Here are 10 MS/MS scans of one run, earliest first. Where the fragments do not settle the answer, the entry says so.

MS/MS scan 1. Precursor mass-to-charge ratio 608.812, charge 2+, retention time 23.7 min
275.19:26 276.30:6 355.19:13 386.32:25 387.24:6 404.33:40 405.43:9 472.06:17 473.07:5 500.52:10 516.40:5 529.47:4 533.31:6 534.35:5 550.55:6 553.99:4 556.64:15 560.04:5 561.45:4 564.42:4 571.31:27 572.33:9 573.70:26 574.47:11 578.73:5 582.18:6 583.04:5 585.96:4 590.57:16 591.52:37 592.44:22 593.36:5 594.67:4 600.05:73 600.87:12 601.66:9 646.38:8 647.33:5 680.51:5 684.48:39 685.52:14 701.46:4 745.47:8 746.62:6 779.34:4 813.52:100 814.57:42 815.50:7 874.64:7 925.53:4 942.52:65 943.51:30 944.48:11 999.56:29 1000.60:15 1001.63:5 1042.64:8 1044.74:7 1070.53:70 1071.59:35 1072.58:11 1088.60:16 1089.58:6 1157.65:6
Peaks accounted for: 275.19 y3 +GAK, 404.33 y4 +E, 533.31 y5 +E, 646.38 y6 +L, 745.47 y7 +V, 874.64 y8 +E, 571.31 b4, 684.48 b5 +L, 813.52 b6 +E, 942.52 b7 +E, 999.56 b8 +G, 500.52 b8++, 1070.53 b9 +A, 386.32 y4-H2O, 925.53 b7-NH3, 600.05 prec-H2O++, 405.43 y4 13C, 572.33 b4 13C, 685.52 b5 13C, 814.57 b6 13C, 943.51 b7 13C, 1000.60 b8 13C, 1071.59 b9 13C
Candidates:
1. RE[Carbamidomethyl]EVLEEGAK (45%)
2. REE[Carbamidomethyl]VLEEGAK (20%)
3. [Carbamidomethyl]-REEVLEEGAK (10%)
The doubt is over which residue is modified.

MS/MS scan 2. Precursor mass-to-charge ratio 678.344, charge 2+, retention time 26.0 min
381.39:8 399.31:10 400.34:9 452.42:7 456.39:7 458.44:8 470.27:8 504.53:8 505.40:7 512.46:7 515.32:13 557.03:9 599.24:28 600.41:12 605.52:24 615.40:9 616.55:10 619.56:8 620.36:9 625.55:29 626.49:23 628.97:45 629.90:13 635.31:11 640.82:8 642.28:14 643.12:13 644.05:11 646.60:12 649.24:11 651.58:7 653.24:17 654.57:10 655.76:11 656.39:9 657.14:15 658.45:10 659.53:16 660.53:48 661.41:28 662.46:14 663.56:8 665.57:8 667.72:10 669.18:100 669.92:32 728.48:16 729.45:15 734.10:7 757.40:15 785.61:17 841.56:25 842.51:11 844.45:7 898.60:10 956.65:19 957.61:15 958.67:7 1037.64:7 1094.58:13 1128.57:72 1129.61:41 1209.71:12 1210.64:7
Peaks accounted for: 399.31 y3 +HDK, 512.46 y4 +L, 728.48 y6 +ES, 841.56 y7 +I, 956.65 y8 +D, 1128.57 y9 +D[Carbamidomethyl], 628.97 y10++ +K, 400.34 b3 +VKD[Carbamidomethyl], 515.32 b4 +D, 757.40 b6 +IE, 844.45 b7 +S, 1094.58 b9 +LH, 1209.71 b10 +D, 669.18 prec-H2O++, 842.51 y7 13C, 1129.61 y9 13C, 1210.64 b10 13C
Candidates:
1. VKD[Carbamidomethyl]DIESLHDK (70%)

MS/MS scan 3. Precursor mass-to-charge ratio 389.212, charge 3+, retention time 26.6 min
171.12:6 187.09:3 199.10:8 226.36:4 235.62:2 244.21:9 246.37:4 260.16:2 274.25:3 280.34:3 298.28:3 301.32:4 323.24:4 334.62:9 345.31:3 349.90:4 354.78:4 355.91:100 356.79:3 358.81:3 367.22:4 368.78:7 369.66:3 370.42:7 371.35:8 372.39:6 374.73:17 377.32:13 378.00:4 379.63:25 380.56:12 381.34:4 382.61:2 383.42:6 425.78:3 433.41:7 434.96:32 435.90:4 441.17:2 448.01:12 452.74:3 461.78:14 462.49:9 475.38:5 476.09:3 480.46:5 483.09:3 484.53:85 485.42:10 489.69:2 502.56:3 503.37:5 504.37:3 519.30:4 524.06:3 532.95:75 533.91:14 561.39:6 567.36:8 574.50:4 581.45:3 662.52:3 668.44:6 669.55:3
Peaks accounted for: 244.21 y2 +PK, 567.36 y4 +E[Carbamidomethyl]H, 668.44 y5 +T, 334.62 y5++, 434.96 y7++ +SI, 484.53 y8++ +V, 532.95 y9++ +P, 355.91 y9+++, 199.10 b2 +TP, 298.28 b3 +V, 461.78 b8++, 669.55 y5 13C
Candidates:
1. TPVSITE[Carbamidomethyl]HPK (65%)
2. TPVSITEH[Carbamidomethyl]PK (10%)
The doubt is over which residue is modified.

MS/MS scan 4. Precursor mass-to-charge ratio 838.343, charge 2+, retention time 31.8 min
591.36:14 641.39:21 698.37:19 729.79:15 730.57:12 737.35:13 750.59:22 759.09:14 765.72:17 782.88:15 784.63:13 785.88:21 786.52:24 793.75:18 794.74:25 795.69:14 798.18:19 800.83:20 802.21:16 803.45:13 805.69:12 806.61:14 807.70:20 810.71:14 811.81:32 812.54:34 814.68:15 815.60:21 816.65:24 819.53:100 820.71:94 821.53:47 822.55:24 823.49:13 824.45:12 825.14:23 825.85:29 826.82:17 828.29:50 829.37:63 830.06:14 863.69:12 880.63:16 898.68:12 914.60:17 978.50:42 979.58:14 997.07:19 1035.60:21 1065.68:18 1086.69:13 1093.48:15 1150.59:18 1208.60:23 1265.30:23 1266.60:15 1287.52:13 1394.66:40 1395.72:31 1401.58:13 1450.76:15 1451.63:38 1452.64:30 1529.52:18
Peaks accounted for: no ion series assigned
Candidates: no confident match

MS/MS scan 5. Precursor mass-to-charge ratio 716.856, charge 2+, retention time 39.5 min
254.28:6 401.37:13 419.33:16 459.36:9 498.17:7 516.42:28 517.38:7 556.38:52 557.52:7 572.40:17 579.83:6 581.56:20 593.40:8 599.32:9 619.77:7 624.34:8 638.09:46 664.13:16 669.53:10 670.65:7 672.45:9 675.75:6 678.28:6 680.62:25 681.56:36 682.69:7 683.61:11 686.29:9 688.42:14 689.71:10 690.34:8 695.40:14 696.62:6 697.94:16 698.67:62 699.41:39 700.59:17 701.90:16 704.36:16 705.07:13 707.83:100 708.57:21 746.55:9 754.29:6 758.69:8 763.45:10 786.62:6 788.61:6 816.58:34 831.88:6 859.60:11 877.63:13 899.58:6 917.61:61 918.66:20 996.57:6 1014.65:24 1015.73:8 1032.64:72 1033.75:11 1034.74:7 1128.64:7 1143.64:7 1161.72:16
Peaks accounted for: 419.33 y4, 556.38 y5 +H, 669.53 y6 +I, 816.58 y7 +F, 917.61 y8 +T, 459.36 y8++, 1032.64 y9 +N[Deamidated], 1161.72 y10 +E, 581.56 y10++, 638.09 y11++ +L, 681.56 y12++ +S, 401.37 b4, 516.42 b5 +N[Deamidated], 877.63 b8 +TFI, 1014.65 b9 +H, 1128.64 b10 +N, 899.58 y8-H2O, 1143.64 y10-H2O, 254.28 b3-H2O, 599.32 b6-H2O, 746.55 b7-H2O, 859.60 b8-H2O, 996.57 b9-H2O, 707.83 prec-H2O++, 517.38 b5 13C, 557.52 y5 13C, 918.66 y8 13C, 1015.73 b9 13C, 1033.75 y9 13C
Candidates:
1. ASLEN[Deamidated]TFIHNTGK (99%)
Formula: C62H97N17O22 | Share of listed intensity explained: 60% | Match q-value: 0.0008 | Source protein: Receptor-type tyrosine-protein phosphatase zeta (Ptprz1, B9EKR1)

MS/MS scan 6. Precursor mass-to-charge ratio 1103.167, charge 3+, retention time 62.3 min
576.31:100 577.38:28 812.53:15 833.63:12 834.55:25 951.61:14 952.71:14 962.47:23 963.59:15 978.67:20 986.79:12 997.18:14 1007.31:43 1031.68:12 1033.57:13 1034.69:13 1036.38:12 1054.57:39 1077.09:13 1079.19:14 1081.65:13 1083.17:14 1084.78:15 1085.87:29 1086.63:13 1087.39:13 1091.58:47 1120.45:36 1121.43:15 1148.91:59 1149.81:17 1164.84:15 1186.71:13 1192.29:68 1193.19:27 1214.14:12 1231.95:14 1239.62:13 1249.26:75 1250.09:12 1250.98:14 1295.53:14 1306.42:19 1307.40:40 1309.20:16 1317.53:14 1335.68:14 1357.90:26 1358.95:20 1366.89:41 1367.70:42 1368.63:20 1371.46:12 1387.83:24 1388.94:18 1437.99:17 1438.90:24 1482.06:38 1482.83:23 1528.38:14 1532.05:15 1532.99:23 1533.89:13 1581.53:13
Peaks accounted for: 576.31 y6, 833.63 y9 +SAV, 962.47 y10 +E, 1033.57 y11 +A, 1120.45 y12 +S, 1335.68 y14 +SQ, 978.67 y20++, 1007.31 y21++ +G, 1148.91 y24++ +GPE, 1192.29 y25++ +S, 1306.42 y27++ +DL, 1387.83 y28++ +Y, 1482.06 y30++ +ST, 1532.05 y31++ +T, 812.53 b7, 1295.53 b12, 951.61 b18++, 986.79 b19++ +A, 1366.89 b27++, 1581.53 b32++, 1317.53 y14-H2O or b26++, 577.38 y6 13C, 963.59 y10 13C, 1121.43 y12 13C
Candidates:
1. FPTSTYDLSGPEGPGPFEASQSAESAVPASSSK with a sodium ion in place of a proton (+21.982 Da); the site is not settled (90%)
Source protein: Microtubule-associated protein 1A (Map1a, Q9QYR6)

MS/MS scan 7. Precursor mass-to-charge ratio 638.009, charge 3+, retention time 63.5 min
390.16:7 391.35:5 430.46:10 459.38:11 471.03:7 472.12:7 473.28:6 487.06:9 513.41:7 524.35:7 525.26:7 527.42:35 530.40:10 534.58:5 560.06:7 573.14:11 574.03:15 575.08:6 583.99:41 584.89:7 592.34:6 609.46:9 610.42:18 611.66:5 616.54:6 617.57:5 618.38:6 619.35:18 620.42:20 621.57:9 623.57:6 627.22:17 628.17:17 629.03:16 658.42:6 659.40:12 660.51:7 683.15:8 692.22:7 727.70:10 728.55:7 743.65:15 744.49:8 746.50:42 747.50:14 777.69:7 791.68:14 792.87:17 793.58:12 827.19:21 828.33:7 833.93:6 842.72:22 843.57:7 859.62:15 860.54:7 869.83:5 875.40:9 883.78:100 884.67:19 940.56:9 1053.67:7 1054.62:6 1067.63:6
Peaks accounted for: 459.38 y4, 530.40 y5 +A, 659.40 y6 +E, 746.50 y7 +S, 859.62 y8 +I, 430.46 y8++, 487.06 y9++ +L, 940.56 b7, 527.42 b8++ +L, 583.99 b9++ +I, 727.70 b12++ +SEA, 791.68 b13++ +Q, 827.19 b14++ +A, 883.78 b15++ +I, 513.41 y5-NH3, 683.15 b11-H2O++, 747.50 y7 13C, 860.54 y8 13C
Candidates:
1. [Carbamidomethyl]-YKEEYAVLISEAQAIK (20%)
2. YKEE[Carbamidomethyl]YAVLISEAQAIK (20%)
3. YKE[Carbamidomethyl]EYAVLISEAQAIK (20%)
4. YK[Carbamidomethyl]EEYAVLISEAQAIK (15%)
The doubt is over which residue is modified.

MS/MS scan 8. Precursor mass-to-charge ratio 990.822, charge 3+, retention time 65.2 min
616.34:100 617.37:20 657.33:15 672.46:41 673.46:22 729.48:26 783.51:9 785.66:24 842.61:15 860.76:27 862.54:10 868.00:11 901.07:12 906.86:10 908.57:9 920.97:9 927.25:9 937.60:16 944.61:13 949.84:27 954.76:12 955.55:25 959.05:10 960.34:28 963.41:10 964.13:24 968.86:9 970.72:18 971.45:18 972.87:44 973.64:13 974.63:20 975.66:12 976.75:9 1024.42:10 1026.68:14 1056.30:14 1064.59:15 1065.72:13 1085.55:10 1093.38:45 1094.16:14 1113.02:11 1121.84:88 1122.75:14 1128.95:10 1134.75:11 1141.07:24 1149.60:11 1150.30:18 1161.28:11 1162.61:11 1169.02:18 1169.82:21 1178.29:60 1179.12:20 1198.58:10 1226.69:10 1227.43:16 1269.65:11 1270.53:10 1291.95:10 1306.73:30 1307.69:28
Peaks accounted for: 616.34 y5, 729.48 y6 +L, 842.61 y7 +L, 970.72 y8 +Q, 908.57 y17++, 1093.38 y21++, 955.55 b9, 1226.69 b12 +SLA, 785.66 b16++, 944.61 b19++ +GC[Carbamidomethyl]T, 1121.84 b22++ +IQL, 1178.29 b23++ +L, 617.37 y5 13C
Candidates:
1. [Carbamidomethyl]-SPQAQDTLGSLAGGQTGC[Carbamidomethyl]TIQLLPEQDK (25%)
2. SPQAQD[Carbamidomethyl]TLGSLAGGQTGC[Carbamidomethyl]TIQLLPEQDK (15%)
The doubt is over which residue is modified.

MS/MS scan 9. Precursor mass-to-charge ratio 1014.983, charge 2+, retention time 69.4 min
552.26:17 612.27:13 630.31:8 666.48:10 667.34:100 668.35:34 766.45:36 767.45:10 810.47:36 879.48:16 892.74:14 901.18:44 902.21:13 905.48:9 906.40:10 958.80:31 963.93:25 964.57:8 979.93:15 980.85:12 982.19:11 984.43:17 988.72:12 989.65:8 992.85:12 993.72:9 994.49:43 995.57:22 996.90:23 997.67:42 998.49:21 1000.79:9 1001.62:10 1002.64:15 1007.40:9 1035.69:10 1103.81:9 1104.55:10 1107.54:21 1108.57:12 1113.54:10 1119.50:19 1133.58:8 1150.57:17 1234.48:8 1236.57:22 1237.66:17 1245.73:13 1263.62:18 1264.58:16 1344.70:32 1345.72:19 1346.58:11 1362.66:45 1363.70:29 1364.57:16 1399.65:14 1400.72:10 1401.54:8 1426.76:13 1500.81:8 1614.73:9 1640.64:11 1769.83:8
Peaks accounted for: 552.26 y4, 667.34 y5 +N[Deamidated], 766.45 y6 +V, 879.48 y7 +L, 994.49 y8 +D, 1107.54 y9 +L, 1236.57 y10 +E, 1399.65 y11 +Y, 1500.81 y12 +T, 1614.73 y13 +N, 901.18 y14++ +W, 630.31 b5, 1150.57 b9, 1263.62 b10 +L, 1362.66 b11 +V, 1640.64 b13 +N[Deamidated]Y, 612.27 b5-H2O, 905.48 b7-NH3, 1133.58 b9-NH3, 1344.70 b11-H2O, 668.35 y5 13C, 767.45 y6 13C, 995.57 y8 13C, 1108.57 y9 13C, 1237.66 y10 13C, 1264.58 b10 13C, 1345.72 b11-H2O 13C, 1363.70 b11 13C, 1400.72 y11 13C
Candidates:
1. EVWNTYELDLVN[Deamidated]YQNK (90%)
2. EVWNTYELDLVNYQN[Deamidated]K (5%)
The doubt is over which residue is modified.
Formula: C92H133N21O31 | Share of listed intensity explained: 56% | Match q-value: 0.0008 | Source protein: Cytoplasmic dynein 1 heavy chain 1 (Dync1h1, Q9JHU4)

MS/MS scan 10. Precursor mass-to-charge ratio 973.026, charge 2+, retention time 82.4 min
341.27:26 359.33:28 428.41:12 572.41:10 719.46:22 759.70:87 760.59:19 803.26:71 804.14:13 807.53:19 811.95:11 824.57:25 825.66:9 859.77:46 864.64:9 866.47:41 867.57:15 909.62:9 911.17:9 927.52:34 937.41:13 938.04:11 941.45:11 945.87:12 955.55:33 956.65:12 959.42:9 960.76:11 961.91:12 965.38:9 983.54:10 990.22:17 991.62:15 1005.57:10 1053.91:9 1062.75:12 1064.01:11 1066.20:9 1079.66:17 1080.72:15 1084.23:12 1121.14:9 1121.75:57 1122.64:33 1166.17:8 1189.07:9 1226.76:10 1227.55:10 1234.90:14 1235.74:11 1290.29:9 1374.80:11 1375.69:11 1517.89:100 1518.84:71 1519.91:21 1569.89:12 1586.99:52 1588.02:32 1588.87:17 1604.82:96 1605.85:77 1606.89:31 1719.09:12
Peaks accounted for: 359.33 y3 +PDK, 572.41 y5 +NV, 719.46 y6 +F, 866.47 y7 +F, 1121.75 y10 +GVV, 1234.90 y11 +L, 1517.89 y13 +PE[Carbamidomethyl], 759.70 y13++, 1604.82 y14 +S, 803.26 y14++, 859.77 y15++ +I, 341.27 b3 +NLI, 428.41 b4 +S, 824.57 b7 +PE[Carbamidomethyl]L, 1079.66 b10 +GVV, 1226.76 b11 +F, 1586.99 b14 +FNV, 807.53 b7-NH3, 1062.75 b10-NH3, 1569.89 b14-NH3, 825.66 b7 13C, 867.57 y7 13C, 1080.72 b10 13C, 1122.64 y10 13C, 1235.74 y11 13C, 1518.84 y13 13C, 1588.02 b14 13C, 1605.85 y14 13C
Candidates:
1. NLISPE[Carbamidomethyl]LGVVFFNVPDK (75%)

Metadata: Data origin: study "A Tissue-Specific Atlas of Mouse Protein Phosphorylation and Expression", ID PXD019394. The sample was sourced from Mus musculus. Experimental condition: run type: fraction series; material: brain; extract: whole proteome, in-gel tryptic digest; fraction: 1. The digestion used trypsin. Note that the data were acquired on LTQ Orbitrap with CID fragmentation. Fragments were measured at unit resolution, so match them within 0.5 m/z.